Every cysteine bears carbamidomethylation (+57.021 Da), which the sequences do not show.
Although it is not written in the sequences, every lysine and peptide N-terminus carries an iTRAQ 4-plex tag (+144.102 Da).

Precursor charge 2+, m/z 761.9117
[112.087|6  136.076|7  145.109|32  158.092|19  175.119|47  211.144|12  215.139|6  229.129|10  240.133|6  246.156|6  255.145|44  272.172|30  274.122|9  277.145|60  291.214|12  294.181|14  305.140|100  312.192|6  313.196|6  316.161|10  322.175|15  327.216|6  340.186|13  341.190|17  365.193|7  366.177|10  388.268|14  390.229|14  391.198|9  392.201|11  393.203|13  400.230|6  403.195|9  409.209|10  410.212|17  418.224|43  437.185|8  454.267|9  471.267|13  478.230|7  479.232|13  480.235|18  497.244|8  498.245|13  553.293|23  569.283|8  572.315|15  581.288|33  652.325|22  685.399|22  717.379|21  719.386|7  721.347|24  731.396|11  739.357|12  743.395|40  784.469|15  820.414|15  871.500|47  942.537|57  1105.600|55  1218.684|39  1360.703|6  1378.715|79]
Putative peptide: CLYASVLTAQPR, confident
PTMs: only the fixed ones; Theoretical neutral mass: 1521.8095 Da; Precursor mass error: -0.5 ppm; Matched intensity: 61%; From protein: Elongation factor 2 (Eef2, P58252); Measured neutral mass: 1521.809 Da; Order taken from the database: none
Assigned peaks: [(112.087, "immonium R-NH3"), (136.076, "immonium Y"), (145.109, "tag ion"), (158.092, "y1-NH3"), (175.119, "y1"), (215.139, "internal LT"), (255.145, "y2-NH3"), (272.172, "y2"), (277.145, "a1"), (305.140, "b1"), (390.229, "a2"), (400.230, "y3"), (418.224, "b2"), (471.267, "y4"), (572.315, "y5"), (581.288, "b3"), (652.325, "b4"), (685.399, "y6"), (721.347, "b5-H2O"), (739.357, "b5"), (784.469, "y7"), (820.414, "b6-H2O"), (871.500, "y8"), (942.537, "y9"), (1105.600, "y10"), (1218.684, "y11")]

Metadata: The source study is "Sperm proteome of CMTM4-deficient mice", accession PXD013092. The biological material was derived from Mus musculus. Sample conditions: material: sperm; itraq mix: Cmtm4 knockout and wild type. Protease for the digest: trypsin. The mass spectrometer used for acquisition was Q Exactive.